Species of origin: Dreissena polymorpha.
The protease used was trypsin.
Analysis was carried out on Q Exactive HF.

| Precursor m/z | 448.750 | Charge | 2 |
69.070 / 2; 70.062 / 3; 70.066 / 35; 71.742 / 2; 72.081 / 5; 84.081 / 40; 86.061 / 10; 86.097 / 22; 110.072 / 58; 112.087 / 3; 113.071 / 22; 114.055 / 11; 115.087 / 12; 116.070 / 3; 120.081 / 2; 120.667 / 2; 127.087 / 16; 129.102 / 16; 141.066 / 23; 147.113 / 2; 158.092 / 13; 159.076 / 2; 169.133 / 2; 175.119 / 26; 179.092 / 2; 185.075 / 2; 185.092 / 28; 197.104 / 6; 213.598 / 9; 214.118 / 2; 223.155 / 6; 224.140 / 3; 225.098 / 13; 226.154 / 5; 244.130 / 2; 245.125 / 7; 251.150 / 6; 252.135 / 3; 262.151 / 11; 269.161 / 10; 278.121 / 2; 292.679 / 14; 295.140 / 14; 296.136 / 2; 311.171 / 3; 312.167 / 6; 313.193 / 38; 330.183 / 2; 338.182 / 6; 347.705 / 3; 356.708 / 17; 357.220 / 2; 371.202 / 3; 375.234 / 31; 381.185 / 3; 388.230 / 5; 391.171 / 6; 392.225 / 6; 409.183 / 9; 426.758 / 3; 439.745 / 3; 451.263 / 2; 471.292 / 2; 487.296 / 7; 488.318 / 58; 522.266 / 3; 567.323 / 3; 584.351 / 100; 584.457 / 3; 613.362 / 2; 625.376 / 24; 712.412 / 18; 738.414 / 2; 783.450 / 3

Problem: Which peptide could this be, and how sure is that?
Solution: [+42.0106]-AASHLLSR
Confidence in the match: 99%

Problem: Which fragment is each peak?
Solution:
110.072  Imm-H
488.318  y4
313.193  y5 2+
375.234  y3
185.092  b2
175.119  y1
625.376  y5
141.066  internal AS-H2O
86.097  Imm-L/I
712.412  y6
356.708  y6 2+
158.092  y1-NH3
225.098  internal SH
114.055  b1
262.151  y2
86.061  a1
409.183  b4
245.125  y2-NH3
391.171  b4-H2O
338.182  internal SHL
251.150  internal HL
223.155  internal HL-CO
392.225  y7 2+
197.104  internal SH-CO
381.185  a4
522.266  b5
347.705  y6-H2O 2+
439.745  prec-H2O 2+
112.087  Imm-R-NH3
783.450  y7
471.292  y4-NH3
296.136  internal ASH
244.130  a3
159.076  internal AS
451.263  internal SHLL

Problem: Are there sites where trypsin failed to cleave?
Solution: Zero missed sites.

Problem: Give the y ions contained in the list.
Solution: y1, y2, y3, y4, y5, y6 and y7.

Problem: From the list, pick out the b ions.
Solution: b1, b2, b4 and b5.